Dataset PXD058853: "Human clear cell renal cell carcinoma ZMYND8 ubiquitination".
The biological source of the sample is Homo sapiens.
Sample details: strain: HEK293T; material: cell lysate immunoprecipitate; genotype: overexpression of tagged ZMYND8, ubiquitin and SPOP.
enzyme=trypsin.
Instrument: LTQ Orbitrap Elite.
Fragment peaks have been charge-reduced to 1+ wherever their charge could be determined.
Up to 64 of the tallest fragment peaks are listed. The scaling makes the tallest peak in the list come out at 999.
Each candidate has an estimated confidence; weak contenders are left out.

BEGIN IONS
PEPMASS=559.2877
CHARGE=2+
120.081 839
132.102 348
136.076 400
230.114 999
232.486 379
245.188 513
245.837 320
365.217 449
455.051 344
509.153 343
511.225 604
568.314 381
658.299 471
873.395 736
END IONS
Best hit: HFPEFSQIL
ID confidence: 99%
PTMs: none | Elemental formula: C54H76N12O14 | Precursor mass error: +0.4 ppm | Cleavages seen: 4 of 8 | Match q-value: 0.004 | Protein: ATP-dependent RNA helicase DDX55 (DDX55, Q8NHQ9) | Cleavage: one end was not made by the enzyme | Residues the ladder does not order: H1-E4, S6-Q7
Fragment assignments: immonium F 120.08, y1 132.10, y2 245.19, b4 511.23, b5 658.30, b7 873.40